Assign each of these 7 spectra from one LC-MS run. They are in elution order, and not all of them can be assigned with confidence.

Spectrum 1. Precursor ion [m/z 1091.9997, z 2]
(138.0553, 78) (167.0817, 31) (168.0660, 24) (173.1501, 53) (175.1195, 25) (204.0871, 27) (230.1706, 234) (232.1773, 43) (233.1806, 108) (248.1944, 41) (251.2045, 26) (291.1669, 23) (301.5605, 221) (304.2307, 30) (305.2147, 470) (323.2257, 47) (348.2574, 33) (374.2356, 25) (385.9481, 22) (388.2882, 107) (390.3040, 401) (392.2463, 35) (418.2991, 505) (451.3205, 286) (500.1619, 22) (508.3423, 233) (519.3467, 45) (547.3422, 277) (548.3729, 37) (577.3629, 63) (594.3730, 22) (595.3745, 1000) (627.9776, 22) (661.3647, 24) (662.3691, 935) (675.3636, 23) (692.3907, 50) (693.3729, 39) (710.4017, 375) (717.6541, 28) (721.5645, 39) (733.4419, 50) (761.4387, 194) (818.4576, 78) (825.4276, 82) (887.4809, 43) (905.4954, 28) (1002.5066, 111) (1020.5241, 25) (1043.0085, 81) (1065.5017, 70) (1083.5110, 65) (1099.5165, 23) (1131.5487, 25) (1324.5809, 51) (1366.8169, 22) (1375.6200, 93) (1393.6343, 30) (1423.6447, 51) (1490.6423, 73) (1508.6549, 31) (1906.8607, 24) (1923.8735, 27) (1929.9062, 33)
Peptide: [TMTpro]-IEDVGS[Phospho]DEEDDSGK[TMTpro]
Est. probability: 99%
Monoisotopic mass: 2181.9812 Da
Backbone bonds with an ion: 11 of 13
Matched peaks:
(138.0553, 78)(unassigned) (167.0817, 31)(unassigned) (168.0660, 24)(unassigned) (173.1501, 53)(unassigned) (175.1195, 25)(unassigned) (204.0871, 27)(unassigned) (230.1706, 234)(unassigned) (232.1773, 43)(unassigned) (233.1806, 108)(unassigned) (248.1944, 41)(unassigned) (251.2045, 26)(unassigned) (291.1669, 23)(unassigned) (301.5605, 221)(unassigned) (304.2307, 30)(unassigned) (305.2147, 470)(intact tag) (323.2257, 47)(unassigned) (348.2574, 33)(unassigned) (374.2356, 25)(unassigned) (385.9481, 22)(unassigned) (388.2882, 107)(unassigned) (390.3040, 401)(a1) (392.2463, 35)(unassigned) (418.2991, 505)(b1) (451.3205, 286)(y1) (500.1619, 22)(unassigned) (508.3423, 233)(y2) (519.3467, 45)(a2) (547.3422, 277)(b2) (548.3729, 37)(unassigned) (577.3629, 63)(y3-H2O) (594.3730, 22)(unassigned) (595.3745, 1000)(y3) (627.9776, 22)(unassigned) (661.3647, 24)(unassigned) (662.3691, 935)(b3) (675.3636, 23)(unassigned) (692.3907, 50)(y4-H2O) (693.3729, 39)(y4-NH3) (710.4017, 375)(y4) (717.6541, 28)(unassigned) (721.5645, 39)(unassigned) (733.4419, 50)(a4) (761.4387, 194)(b4) (818.4576, 78)(b5) (825.4276, 82)(y5) (887.4809, 43)(b6-H3PO4) (905.4954, 28)(unassigned) (1002.5066, 111)(b7-H3PO4) (1020.5241, 25)(unassigned) (1043.0085, 81)(parent-H3PO4²⁺) (1065.5017, 70)(y7-H2O) (1083.5110, 65)(y7) (1099.5165, 23)(unassigned) (1131.5487, 25)(b8-H3PO4) (1324.5809, 51)(y10-H3PO4) (1366.8169, 22)(unassigned) (1375.6200, 93)(b10-H3PO4) (1393.6343, 30)(unassigned) (1423.6447, 51)(y11-H3PO4) (1490.6423, 73)(b11-H3PO4) (1508.6549, 31)(unassigned) (1906.8607, 24)(unassigned) (1923.8735, 27)(unassigned) (1929.9062, 33)(unassigned)

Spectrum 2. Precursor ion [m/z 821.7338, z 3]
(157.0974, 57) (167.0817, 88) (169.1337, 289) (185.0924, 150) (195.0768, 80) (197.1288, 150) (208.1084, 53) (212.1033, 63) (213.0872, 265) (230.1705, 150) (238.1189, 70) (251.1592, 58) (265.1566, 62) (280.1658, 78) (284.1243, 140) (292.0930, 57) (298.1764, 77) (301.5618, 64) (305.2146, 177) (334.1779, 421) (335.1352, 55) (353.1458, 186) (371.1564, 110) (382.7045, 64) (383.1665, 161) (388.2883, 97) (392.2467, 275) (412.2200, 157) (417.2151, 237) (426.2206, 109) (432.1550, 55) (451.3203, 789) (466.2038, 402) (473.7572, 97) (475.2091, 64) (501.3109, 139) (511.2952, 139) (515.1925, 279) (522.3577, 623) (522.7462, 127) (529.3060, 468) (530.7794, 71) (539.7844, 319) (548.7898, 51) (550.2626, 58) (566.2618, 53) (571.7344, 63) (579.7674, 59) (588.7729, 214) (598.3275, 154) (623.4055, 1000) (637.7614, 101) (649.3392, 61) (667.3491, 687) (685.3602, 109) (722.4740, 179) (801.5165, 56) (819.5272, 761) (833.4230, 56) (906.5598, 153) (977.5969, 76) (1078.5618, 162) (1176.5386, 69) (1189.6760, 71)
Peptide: [TMTpro]-SHS[Phospho]S[Phospho]PSLNPDASPVTAK[TMTpro]
Est. probability: 75%
Not ruled out: [TMTpro]-SHSS[Phospho]PS[Phospho]LNPDASPVTAK[TMTpro] (prob. 20%); [TMTpro]-SHS[Phospho]SPS[Phospho]LNPDASPVTAK[TMTpro] (prob. 5%)
These differ only in where the modification sits.
Matched peaks for the leading candidate:
(157.0974, 57)(int PS-CO) (167.0817, 88)(int PS-H2O) (169.1337, 289)(int PV-CO) (185.0924, 150)(int PS) (195.0768, 80)(unassigned) (197.1288, 150)(int PV) (208.1084, 53)(unassigned) (212.1033, 63)(int NP) (213.0872, 265)(int PD) (230.1705, 150)(unassigned) (238.1189, 70)(unassigned) (251.1592, 58)(unassigned) (265.1566, 62)(b2²⁺) (280.1658, 78)(int PSL-H2O) (284.1243, 140)(int PDA) (292.0930, 57)(unassigned) (298.1764, 77)(int PSL) (301.5618, 64)(unassigned) (305.2146, 177)(intact tag) (334.1779, 421)(unassigned) (335.1352, 55)(unassigned) (353.1458, 186)(unassigned) (371.1564, 110)(int PDAS) (382.7045, 64)(unassigned) (383.1665, 161)(b4-H3PO4²⁺) (388.2883, 97)(unassigned) (392.2467, 275)(b1) (412.2200, 157)(int PSLN) (417.2151, 237)(unassigned) (426.2206, 109)(unassigned) (432.1550, 55)(b4²⁺) (451.3203, 789)(y1) (466.2038, 402)(unassigned) (473.7572, 97)(unassigned) (475.2091, 64)(b6-H3PO4²⁺) (501.3109, 139)(a2) (511.2952, 139)(b2-H2O) (515.1925, 279)(b6-H2O²⁺) (522.3577, 623)(y2) (522.7462, 127)(unassigned) (529.3060, 468)(b2) (530.7794, 71)(unassigned) (539.7844, 319)(unassigned) (548.7898, 51)(unassigned) (550.2626, 58)(unassigned) (566.2618, 53)(unassigned) (571.7344, 63)(b7-H2O²⁺) (579.7674, 59)(unassigned) (588.7729, 214)(b8-H3PO4²⁺) (598.3275, 154)(b3-H3PO4) (623.4055, 1000)(y3) (637.7614, 101)(b8²⁺) (649.3392, 61)(unassigned) (667.3491, 687)(unassigned) (685.3602, 109)(unassigned) (722.4740, 179)(y4) (801.5165, 56)(y5-H2O) (819.5272, 761)(y5) (833.4230, 56)(unassigned) (906.5598, 153)(y6) (977.5969, 76)(y7) (1078.5618, 162)(unassigned) (1176.5386, 69)(b8-H3PO4) (1189.6760, 71)(y9)

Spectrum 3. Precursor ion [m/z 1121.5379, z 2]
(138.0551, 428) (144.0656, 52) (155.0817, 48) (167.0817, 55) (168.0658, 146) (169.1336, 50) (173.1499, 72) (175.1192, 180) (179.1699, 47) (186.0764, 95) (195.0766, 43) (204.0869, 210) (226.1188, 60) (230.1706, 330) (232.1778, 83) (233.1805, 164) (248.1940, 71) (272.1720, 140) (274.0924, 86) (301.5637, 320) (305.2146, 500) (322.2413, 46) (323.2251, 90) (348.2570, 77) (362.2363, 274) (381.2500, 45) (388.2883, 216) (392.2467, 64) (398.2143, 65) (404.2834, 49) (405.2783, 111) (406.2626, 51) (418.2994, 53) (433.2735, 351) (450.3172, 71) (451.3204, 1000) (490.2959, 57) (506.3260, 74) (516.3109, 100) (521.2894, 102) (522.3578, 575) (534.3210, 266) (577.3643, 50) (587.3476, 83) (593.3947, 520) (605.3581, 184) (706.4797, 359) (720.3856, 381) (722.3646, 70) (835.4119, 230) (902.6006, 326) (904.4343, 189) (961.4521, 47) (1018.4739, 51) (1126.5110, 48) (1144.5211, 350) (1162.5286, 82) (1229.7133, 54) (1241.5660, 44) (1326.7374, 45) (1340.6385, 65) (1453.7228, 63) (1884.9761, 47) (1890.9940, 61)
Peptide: [TMTpro]-GATADDS[Phospho]GGGS[Phospho]PVLAAK[TMTpro]
Est. probability: 99%
Monoisotopic mass: 2241.0577 Da
Backbone bonds with an ion: 11 of 16
Matched peaks:
(138.0551, 428)(unassigned) (144.0656, 52)(unassigned) (155.0817, 48)(unassigned) (167.0817, 55)(unassigned) (168.0658, 146)(unassigned) (169.1336, 50)(unassigned) (173.1499, 72)(unassigned) (175.1192, 180)(unassigned) (179.1699, 47)(unassigned) (186.0764, 95)(unassigned) (195.0766, 43)(unassigned) (204.0869, 210)(unassigned) (226.1188, 60)(unassigned) (230.1706, 330)(unassigned) (232.1778, 83)(unassigned) (233.1805, 164)(unassigned) (248.1940, 71)(unassigned) (272.1720, 140)(unassigned) (274.0924, 86)(unassigned) (301.5637, 320)(unassigned) (305.2146, 500)(intact tag) (322.2413, 46)(unassigned) (323.2251, 90)(unassigned) (348.2570, 77)(unassigned) (362.2363, 274)(b1) (381.2500, 45)(int PVLA) (388.2883, 216)(unassigned) (392.2467, 64)(unassigned) (398.2143, 65)(unassigned) (404.2834, 49)(unassigned) (405.2783, 111)(a2) (406.2626, 51)(unassigned) (418.2994, 53)(unassigned) (433.2735, 351)(b2) (450.3172, 71)(unassigned) (451.3204, 1000)(y1) (490.2959, 57)(unassigned) (506.3260, 74)(a3) (516.3109, 100)(b3-H2O) (521.2894, 102)(unassigned) (522.3578, 575)(y2) (534.3210, 266)(b3) (577.3643, 50)(a4) (587.3476, 83)(b4-H2O) (593.3947, 520)(y3) (605.3581, 184)(b4) (706.4797, 359)(y4) (720.3856, 381)(b5) (722.3646, 70)(unassigned) (835.4119, 230)(b6) (902.6006, 326)(y6) (904.4343, 189)(b7-H3PO4) (961.4521, 47)(b8-H3PO4) (1018.4739, 51)(b9-H3PO4) (1126.5110, 48)(unassigned) (1144.5211, 350)(unassigned) (1162.5286, 82)(unassigned) (1229.7133, 54)(unassigned) (1241.5660, 44)(unassigned) (1326.7374, 45)(unassigned) (1340.6385, 65)(unassigned) (1453.7228, 63)(unassigned) (1884.9761, 47)(unassigned) (1890.9940, 61)(unassigned)

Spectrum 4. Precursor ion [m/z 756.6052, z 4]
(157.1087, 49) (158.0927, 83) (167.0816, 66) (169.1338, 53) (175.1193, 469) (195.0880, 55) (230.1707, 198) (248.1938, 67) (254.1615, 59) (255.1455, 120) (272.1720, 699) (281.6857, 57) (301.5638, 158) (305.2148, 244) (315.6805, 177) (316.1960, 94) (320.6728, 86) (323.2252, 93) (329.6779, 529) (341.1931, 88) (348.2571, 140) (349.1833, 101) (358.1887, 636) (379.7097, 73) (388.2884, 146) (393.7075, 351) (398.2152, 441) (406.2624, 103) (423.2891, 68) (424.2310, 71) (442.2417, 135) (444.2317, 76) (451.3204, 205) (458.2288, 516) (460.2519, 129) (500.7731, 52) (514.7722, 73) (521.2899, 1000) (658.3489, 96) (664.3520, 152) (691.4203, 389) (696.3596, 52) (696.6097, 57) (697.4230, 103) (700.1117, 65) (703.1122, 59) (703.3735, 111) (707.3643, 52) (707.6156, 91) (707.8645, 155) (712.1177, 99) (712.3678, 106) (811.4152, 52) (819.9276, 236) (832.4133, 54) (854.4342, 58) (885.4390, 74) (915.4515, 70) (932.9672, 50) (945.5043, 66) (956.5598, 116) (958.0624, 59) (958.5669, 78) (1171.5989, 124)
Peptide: [TMTpro]-TRS[Phospho]WESSS[Phospho]PVDRPELEAASPTTR
Est. probability: 70%
Not ruled out: [TMTpro]-TRS[Phospho]WES[Phospho]SSPVDRPELEAASPTTR (prob. 10%); [TMTpro]-TRS[Phospho]WESS[Phospho]SPVDRPELEAASPTTR (prob. 10%)
These differ only in where the modification sits.
Matched peaks for the leading candidate:
(157.1087, 49)(y1-H2O) (158.0927, 83)(y1-NH3) (167.0816, 66)(unassigned) (169.1338, 53)(unassigned) (175.1193, 469)(y1) (195.0880, 55)(unassigned) (230.1707, 198)(unassigned) (248.1938, 67)(unassigned) (254.1615, 59)(unassigned) (255.1455, 120)(unassigned) (272.1720, 699)(unassigned) (281.6857, 57)(b2²⁺) (301.5638, 158)(unassigned) (305.2148, 244)(intact tag) (315.6805, 177)(unassigned) (316.1960, 94)(b3-H3PO4²⁺) (320.6728, 86)(unassigned) (323.2252, 93)(unassigned) (329.6779, 529)(unassigned) (341.1931, 88)(unassigned) (348.2571, 140)(unassigned) (349.1833, 101)(unassigned) (358.1887, 636)(unassigned) (379.7097, 73)(unassigned) (388.2884, 146)(unassigned) (393.7075, 351)(unassigned) (398.2152, 441)(unassigned) (406.2624, 103)(b1) (423.2891, 68)(unassigned) (424.2310, 71)(unassigned) (442.2417, 135)(unassigned) (444.2317, 76)(unassigned) (451.3204, 205)(unassigned) (458.2288, 516)(b4²⁺) (460.2519, 129)(unassigned) (500.7731, 52)(unassigned) (514.7722, 73)(unassigned) (521.2899, 1000)(unassigned) (658.3489, 96)(unassigned) (664.3520, 152)(y12²⁺) (691.4203, 389)(unassigned) (696.3596, 52)(unassigned) (696.6097, 57)(unassigned) (697.4230, 103)(unassigned) (700.1117, 65)(unassigned) (703.1122, 59)(unassigned) (703.3735, 111)(y7) (707.3643, 52)(unassigned) (707.6156, 91)(unassigned) (707.8645, 155)(unassigned) (712.1177, 99)(unassigned) (712.3678, 106)(unassigned) (811.4152, 52)(y15-NH3²⁺) (819.9276, 236)(y15²⁺) (832.4133, 54)(y8) (854.4342, 58)(y16-H3PO4²⁺) (885.4390, 74)(unassigned) (915.4515, 70)(b4) (932.9672, 50)(unassigned) (945.5043, 66)(y9) (956.5598, 116)(unassigned) (958.0624, 59)(unassigned) (958.5669, 78)(unassigned) (1171.5989, 124)(y11)

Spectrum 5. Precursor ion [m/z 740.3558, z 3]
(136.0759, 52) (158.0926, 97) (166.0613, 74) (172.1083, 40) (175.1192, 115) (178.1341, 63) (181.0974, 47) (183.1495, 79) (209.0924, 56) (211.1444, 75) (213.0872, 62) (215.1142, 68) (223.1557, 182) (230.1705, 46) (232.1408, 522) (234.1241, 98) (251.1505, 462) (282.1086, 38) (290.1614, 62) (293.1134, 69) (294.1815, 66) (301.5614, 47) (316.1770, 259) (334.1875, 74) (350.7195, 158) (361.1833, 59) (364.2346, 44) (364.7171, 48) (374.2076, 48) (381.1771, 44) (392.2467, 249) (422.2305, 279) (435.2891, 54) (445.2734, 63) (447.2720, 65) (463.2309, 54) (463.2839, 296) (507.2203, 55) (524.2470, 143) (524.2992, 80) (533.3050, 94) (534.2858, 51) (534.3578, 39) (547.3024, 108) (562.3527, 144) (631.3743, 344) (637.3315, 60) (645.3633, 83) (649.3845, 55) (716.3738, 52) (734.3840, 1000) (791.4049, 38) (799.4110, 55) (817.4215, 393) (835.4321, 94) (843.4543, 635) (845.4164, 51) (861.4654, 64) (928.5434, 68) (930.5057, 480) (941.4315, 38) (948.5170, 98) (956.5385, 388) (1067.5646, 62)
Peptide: [TMTpro]-SAVS[Phospho]PDLHIT[Phospho]PIYEGR
Est. probability: 99%
Monoisotopic mass: 2218.0397 Da
Backbone bonds with an ion: 10 of 15
Matched peaks:
(136.0759, 52)(imm Y) (158.0926, 97)(y1-NH3) (166.0613, 74)(unassigned) (172.1083, 40)(unassigned) (175.1192, 115)(y1) (178.1341, 63)(unassigned) (181.0974, 47)(y3²⁺) (183.1495, 79)(int PI-CO) (209.0924, 56)(unassigned) (211.1444, 75)(int PI) (213.0872, 62)(int PD) (215.1142, 68)(y2-NH3) (223.1557, 182)(int LH-CO) (230.1705, 46)(unassigned) (232.1408, 522)(y2) (234.1241, 98)(unassigned) (251.1505, 462)(int LH) (282.1086, 38)(unassigned) (290.1614, 62)(unassigned) (293.1134, 69)(int YE) (294.1815, 66)(unassigned) (301.5614, 47)(unassigned) (316.1770, 259)(unassigned) (334.1875, 74)(unassigned) (350.7195, 158)(unassigned) (361.1833, 59)(y3) (364.2346, 44)(int LHI) (364.7171, 48)(unassigned) (374.2076, 48)(int PIY) (381.1771, 44)(unassigned) (392.2467, 249)(b1) (422.2305, 279)(unassigned) (435.2891, 54)(a2) (445.2734, 63)(b2-H2O) (447.2720, 65)(unassigned) (463.2309, 54)(int PDLH) (463.2839, 296)(b2) (507.2203, 55)(y4-NH3) (524.2470, 143)(y4) (524.2992, 80)(unassigned) (533.3050, 94)(unassigned) (534.2858, 51)(y9-H3PO4²⁺) (534.3578, 39)(a3) (547.3024, 108)(b8-H3PO4²⁺) (562.3527, 144)(b3) (631.3743, 344)(b4-H3PO4) (637.3315, 60)(y5) (645.3633, 83)(unassigned) (649.3845, 55)(unassigned) (716.3738, 52)(y6-H2O) (734.3840, 1000)(y6) (791.4049, 38)(unassigned) (799.4110, 55)(unassigned) (817.4215, 393)(y7-H3PO4) (835.4321, 94)(unassigned) (843.4543, 635)(b6-H3PO4) (845.4164, 51)(unassigned) (861.4654, 64)(unassigned) (928.5434, 68)(unassigned) (930.5057, 480)(y8-H3PO4) (941.4315, 38)(b6) (948.5170, 98)(unassigned) (956.5385, 388)(b7-H3PO4) (1067.5646, 62)(y9-H3PO4)

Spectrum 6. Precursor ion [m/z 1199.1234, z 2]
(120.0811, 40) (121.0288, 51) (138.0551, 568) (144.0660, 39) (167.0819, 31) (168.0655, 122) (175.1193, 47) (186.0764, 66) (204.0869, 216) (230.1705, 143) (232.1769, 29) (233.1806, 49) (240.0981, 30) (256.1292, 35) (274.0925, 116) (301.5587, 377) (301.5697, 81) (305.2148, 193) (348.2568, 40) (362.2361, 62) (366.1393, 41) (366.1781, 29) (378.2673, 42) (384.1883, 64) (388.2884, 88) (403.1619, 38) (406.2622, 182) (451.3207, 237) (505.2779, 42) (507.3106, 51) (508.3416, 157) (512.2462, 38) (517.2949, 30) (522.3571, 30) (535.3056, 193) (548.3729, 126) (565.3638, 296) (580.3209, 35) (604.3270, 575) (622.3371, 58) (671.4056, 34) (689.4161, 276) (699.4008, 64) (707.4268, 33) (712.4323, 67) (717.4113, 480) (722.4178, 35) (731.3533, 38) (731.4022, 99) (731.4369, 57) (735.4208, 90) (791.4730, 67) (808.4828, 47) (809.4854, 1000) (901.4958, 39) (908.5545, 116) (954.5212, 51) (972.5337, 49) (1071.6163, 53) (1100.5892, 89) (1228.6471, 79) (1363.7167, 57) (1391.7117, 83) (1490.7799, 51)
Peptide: [TMTpro]-TESLPS[Phospho]AQQYVPFGGK[TMTpro]
Est. probability: 98%
Monoisotopic mass: 2396.2274 Da
Backbone bonds with an ion: 11 of 15
Matched peaks:
(120.0811, 40)(imm F) (121.0288, 51)(unassigned) (138.0551, 568)(unassigned) (144.0660, 39)(unassigned) (167.0819, 31)(unassigned) (168.0655, 122)(unassigned) (175.1193, 47)(unassigned) (186.0764, 66)(unassigned) (204.0869, 216)(unassigned) (230.1705, 143)(unassigned) (232.1769, 29)(unassigned) (233.1806, 49)(unassigned) (240.0981, 30)(unassigned) (256.1292, 35)(unassigned) (274.0925, 116)(unassigned) (301.5587, 377)(unassigned) (301.5697, 81)(unassigned) (305.2148, 193)(intact tag) (348.2568, 40)(unassigned) (362.2361, 62)(unassigned) (366.1393, 41)(unassigned) (366.1781, 29)(unassigned) (378.2673, 42)(a1) (384.1883, 64)(unassigned) (388.2884, 88)(unassigned) (403.1619, 38)(unassigned) (406.2622, 182)(b1) (451.3207, 237)(y1) (505.2779, 42)(unassigned) (507.3106, 51)(a2) (508.3416, 157)(y2) (512.2462, 38)(unassigned) (517.2949, 30)(b2-H2O) (522.3571, 30)(unassigned) (535.3056, 193)(b2) (548.3729, 126)(unassigned) (565.3638, 296)(y3) (580.3209, 35)(unassigned) (604.3270, 575)(b3-H2O) (622.3371, 58)(b3) (671.4056, 34)(unassigned) (689.4161, 276)(unassigned) (699.4008, 64)(unassigned) (707.4268, 33)(a4) (712.4323, 67)(y4) (717.4113, 480)(b4-H2O) (722.4178, 35)(unassigned) (731.3533, 38)(unassigned) (731.4022, 99)(unassigned) (731.4369, 57)(unassigned) (735.4208, 90)(b4) (791.4730, 67)(unassigned) (808.4828, 47)(unassigned) (809.4854, 1000)(y5) (901.4958, 39)(b6-H3PO4) (908.5545, 116)(y6) (954.5212, 51)(unassigned) (972.5337, 49)(b7-H3PO4) (1071.6163, 53)(y7) (1100.5892, 89)(b8-H3PO4) (1228.6471, 79)(b9-H3PO4) (1363.7167, 57)(unassigned) (1391.7117, 83)(b10-H3PO4) (1490.7799, 51)(b11-H3PO4)

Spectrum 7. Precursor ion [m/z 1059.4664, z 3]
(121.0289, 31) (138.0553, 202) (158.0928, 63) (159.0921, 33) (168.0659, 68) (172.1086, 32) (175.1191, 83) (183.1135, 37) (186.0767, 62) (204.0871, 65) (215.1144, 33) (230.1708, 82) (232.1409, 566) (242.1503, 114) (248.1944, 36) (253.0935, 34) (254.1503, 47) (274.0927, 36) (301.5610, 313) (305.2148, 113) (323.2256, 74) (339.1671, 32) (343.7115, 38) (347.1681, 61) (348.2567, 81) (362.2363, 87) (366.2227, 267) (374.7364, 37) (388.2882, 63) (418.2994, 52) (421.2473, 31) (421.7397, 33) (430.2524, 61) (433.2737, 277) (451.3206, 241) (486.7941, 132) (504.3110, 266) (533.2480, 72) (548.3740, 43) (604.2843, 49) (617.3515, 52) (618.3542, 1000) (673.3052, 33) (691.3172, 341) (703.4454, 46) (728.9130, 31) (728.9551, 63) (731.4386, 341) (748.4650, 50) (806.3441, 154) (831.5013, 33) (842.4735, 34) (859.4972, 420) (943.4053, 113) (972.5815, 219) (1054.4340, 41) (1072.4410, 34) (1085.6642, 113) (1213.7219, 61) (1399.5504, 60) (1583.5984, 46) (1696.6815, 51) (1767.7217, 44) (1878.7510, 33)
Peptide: [TMTpro]-GAANLQLIQALS[Phospho]DS[Phospho]EEEHDSAWDGR
Est. probability: 99%
Monoisotopic mass: 3175.3821 Da
Backbone bonds with an ion: 18 of 24
Matched peaks:
(121.0289, 31)(unassigned) (138.0553, 202)(unassigned) (158.0928, 63)(y1-NH3) (159.0921, 33)(imm W) (168.0659, 68)(unassigned) (172.1086, 32)(unassigned) (175.1191, 83)(y1) (183.1135, 37)(unassigned) (186.0767, 62)(unassigned) (204.0871, 65)(unassigned) (215.1144, 33)(y2-NH3) (230.1708, 82)(unassigned) (232.1409, 566)(y2) (242.1503, 114)(int LQ) (248.1944, 36)(unassigned) (253.0935, 34)(int HD) (254.1503, 47)(unassigned) (274.0927, 36)(unassigned) (301.5610, 313)(unassigned) (305.2148, 113)(intact tag) (323.2256, 74)(unassigned) (339.1671, 32)(unassigned) (343.7115, 38)(unassigned) (347.1681, 61)(y3) (348.2567, 81)(unassigned) (362.2363, 87)(b1) (366.2227, 267)(unassigned) (374.7364, 37)(unassigned) (388.2882, 63)(unassigned) (418.2994, 52)(unassigned) (421.2473, 31)(unassigned) (421.7397, 33)(unassigned) (430.2524, 61)(unassigned) (433.2737, 277)(b2) (451.3206, 241)(unassigned) (486.7941, 132)(unassigned) (504.3110, 266)(b3) (533.2480, 72)(y4) (548.3740, 43)(unassigned) (604.2843, 49)(y5) (617.3515, 52)(unassigned) (618.3542, 1000)(b4) (673.3052, 33)(y6-H2O) (691.3172, 341)(y6) (703.4454, 46)(a5) (728.9130, 31)(unassigned) (728.9551, 63)(unassigned) (731.4386, 341)(b5) (748.4650, 50)(unassigned) (806.3441, 154)(y7) (831.5013, 33)(a6) (842.4735, 34)(b6-NH3) (859.4972, 420)(b6) (943.4053, 113)(y8) (972.5815, 219)(b7) (1054.4340, 41)(y9-H2O) (1072.4410, 34)(y9) (1085.6642, 113)(b8) (1213.7219, 61)(b9) (1399.5504, 60)(y12-H3PO4) (1583.5984, 46)(unassigned) (1696.6815, 51)(unassigned) (1767.7217, 44)(unassigned) (1878.7510, 33)(unassigned)

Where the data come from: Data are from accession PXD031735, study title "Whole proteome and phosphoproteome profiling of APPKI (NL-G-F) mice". The biological source of the sample is Mus musculus. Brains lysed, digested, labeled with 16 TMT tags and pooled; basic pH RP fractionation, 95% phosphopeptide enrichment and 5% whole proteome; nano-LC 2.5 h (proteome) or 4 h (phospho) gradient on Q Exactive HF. Protease used: trypsin. The measurements used Q Exactive HF as the mass spectrometer and HCD for fragmentation.